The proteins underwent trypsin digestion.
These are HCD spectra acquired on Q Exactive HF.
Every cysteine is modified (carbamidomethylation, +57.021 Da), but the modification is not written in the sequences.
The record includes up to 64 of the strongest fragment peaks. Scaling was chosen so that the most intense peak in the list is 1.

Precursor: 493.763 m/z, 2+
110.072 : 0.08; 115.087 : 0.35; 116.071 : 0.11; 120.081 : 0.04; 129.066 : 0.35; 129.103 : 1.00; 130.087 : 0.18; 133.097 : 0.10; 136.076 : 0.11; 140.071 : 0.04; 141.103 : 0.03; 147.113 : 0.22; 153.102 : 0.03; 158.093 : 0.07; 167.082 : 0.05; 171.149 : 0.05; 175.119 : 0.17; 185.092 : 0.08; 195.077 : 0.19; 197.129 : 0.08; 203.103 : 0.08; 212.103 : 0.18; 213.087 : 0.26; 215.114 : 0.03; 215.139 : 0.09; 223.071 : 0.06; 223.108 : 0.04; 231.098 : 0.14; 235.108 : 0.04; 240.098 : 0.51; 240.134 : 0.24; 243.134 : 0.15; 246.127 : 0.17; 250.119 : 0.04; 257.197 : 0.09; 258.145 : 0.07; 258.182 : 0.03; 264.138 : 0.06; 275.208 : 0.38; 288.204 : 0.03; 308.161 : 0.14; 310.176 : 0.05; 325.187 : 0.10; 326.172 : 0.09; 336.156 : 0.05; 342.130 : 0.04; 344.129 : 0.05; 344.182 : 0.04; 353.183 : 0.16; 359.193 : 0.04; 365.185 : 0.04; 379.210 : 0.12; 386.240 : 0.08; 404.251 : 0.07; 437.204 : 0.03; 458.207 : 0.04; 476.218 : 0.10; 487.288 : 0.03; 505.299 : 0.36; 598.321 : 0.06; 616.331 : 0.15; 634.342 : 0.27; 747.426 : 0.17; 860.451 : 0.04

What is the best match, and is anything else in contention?
[-17.0265]-QQLETEKK
P(correct): 0.99

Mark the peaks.
* 147.11 = y1
* 275.21 = y2
* 404.25 = y3
* 505.30 = y4
* 634.34 = y5
* 747.43 = y6
* 240.10 = b2
* 353.18 = b3
* 129.10 = y1-H2O
* 130.09 = y1-NH3
* 257.20 = y2-H2O
* 258.18 = y2-NH3
* 386.24 = y3-H2O
* 487.29 = y4-H2O
* 616.33 = y5-H2O
* 223.07 = b2-NH3
* 336.16 = b3-NH3
* 212.10 = a2
* 325.19 = a3
* 326.17 = internal LET-H2O
* 344.18 = internal LET
* 359.19 = internal TEK

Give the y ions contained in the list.
y1, y2, y3, y4, y5 and y6.

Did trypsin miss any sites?
Yes, 1; the enzyme did not cut after K7.

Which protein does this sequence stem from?
Ezrin (Ezr, P26040), residues 321 to 328.